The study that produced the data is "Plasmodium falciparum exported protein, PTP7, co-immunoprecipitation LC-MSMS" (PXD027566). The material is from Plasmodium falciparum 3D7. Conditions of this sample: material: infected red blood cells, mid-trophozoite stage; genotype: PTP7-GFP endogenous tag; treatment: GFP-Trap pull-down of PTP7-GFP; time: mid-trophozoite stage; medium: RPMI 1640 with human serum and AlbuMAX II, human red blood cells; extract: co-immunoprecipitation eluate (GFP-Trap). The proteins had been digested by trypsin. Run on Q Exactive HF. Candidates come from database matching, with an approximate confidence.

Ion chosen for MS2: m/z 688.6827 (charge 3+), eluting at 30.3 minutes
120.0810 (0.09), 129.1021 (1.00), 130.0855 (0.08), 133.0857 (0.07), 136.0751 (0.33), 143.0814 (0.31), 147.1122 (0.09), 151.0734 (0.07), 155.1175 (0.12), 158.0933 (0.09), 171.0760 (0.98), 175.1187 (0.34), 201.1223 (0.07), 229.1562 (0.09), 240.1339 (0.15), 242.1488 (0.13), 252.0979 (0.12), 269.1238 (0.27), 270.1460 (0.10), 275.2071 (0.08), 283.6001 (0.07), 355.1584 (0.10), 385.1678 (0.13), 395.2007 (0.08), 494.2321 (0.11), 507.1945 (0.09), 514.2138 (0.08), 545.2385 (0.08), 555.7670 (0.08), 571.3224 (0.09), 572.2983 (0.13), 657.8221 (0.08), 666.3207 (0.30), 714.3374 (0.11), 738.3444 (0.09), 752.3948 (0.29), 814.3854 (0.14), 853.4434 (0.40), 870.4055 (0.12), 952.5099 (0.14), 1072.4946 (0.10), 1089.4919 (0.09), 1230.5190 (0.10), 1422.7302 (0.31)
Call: [+26.0157]-SGVDEKPMIEVTYQGEKK (85%)
Mods: an acetaldehyde adduct on the N-terminus | Monoisotopic mass: 2063.0245 Da | Mass error: +0.9 ppm
Peak annotations: 129.1021 -> y1-18 | 130.0855 -> y1-17 | 136.0751 -> imm Y | 143.0814 -> a2 | 147.1122 -> y1 | 171.0760 -> b2 | 201.1223 -> int(VT) | 242.1488 -> a3 | 270.1460 -> b3 | 275.2071 -> y2 | 385.1678 -> b4 | 514.2138 -> b5 | 571.3224 -> y5-18 | 572.2983 -> y5-17 | 752.3948 -> y6 | 853.4434 -> y7 | 870.4055 -> b8 | 952.5099 -> y8 | 1422.7302 -> y12